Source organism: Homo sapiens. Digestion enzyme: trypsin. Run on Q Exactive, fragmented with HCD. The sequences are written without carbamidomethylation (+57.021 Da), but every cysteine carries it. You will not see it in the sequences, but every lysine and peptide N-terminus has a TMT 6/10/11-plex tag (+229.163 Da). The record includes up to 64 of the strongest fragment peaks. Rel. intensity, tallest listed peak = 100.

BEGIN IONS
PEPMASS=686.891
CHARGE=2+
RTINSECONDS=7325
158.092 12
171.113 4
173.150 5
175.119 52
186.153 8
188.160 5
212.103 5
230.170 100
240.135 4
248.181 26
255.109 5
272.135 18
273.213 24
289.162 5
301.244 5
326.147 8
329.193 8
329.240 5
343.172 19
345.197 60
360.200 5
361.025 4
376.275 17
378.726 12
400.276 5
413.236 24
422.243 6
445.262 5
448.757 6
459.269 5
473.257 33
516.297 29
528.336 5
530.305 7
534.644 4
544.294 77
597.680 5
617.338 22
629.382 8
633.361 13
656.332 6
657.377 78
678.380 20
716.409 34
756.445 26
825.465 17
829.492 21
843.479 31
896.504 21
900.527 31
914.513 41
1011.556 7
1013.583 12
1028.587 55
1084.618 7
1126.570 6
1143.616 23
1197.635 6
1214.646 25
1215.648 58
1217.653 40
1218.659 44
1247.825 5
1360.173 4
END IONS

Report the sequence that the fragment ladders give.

The neutral mass of the precursor (m/z 686.891, 2+) is 1371.767 Da.

Reading from the C-terminal end, the y series starts at water plus a proton (19.018):
y1 175.119: +156.101 = R
y2 289.162: +114.043 = N
y3 360.200: +71.038 = A
y4 459.269: +99.069 = V
y5 530.305: +71.036 = A
y6 617.338: +87.033 = S
y7 716.409: +99.071 = V
y8 829.492: +113.083 = L/I
y9 900.527: +71.035 = A
y10 1028.587: +128.060 = Q
Difference between MH+ and the last y ion: 344.19 = D with the terminal +229.16

b series (read from the N-terminus; start 1.007, a proton):
b1 345.197: +344.190 = D with the terminal +229.16
b2 473.257: +128.060 = Q
b3 544.294: +71.037 = A
b4 657.377: +113.083 = L/I
b5 756.445: +99.068 = V
b6 843.479: +87.034 = S
b7 914.513: +71.034 = A
b8 1013.583: +99.070 = V
b9 1084.618: +71.035 = A
Whole peptide (MH+, less water) minus the last b ion: 270.15 = tentatively N + R, order unknown

DQAIVSAVANR matches; calculated mass 1371.767 Da. The masses do not tell L from I, so that choice is not read from the ladders.

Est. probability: 99%
Peaks accounted for: {"cleaved tag": 230.170, "b4": 657.377, "b3": 544.294, "b1": 345.197, "y10": 1028.587, "y1": 175.119, "b7": 914.513, "y7": 716.409, "b2": 473.257, "b6": 843.479, "y9": 900.527, "a3": 516.297, "b5": 756.445, "y6": 617.338, "b7-H2O": 896.504, "y8": 829.492, "prec-NH3++": 678.380, "y3-NH3": 343.172, "y2-NH3": 272.135, "b6-H2O": 825.465, "b8": 1013.583, "y1-NH3": 158.092, "a4": 629.382, "y10-NH3": 1011.556, "b9": 1084.618, "y5": 530.305, "y3": 360.200, "a2": 445.262, "y2": 289.162, "y4": 459.269, "int AV": 171.113}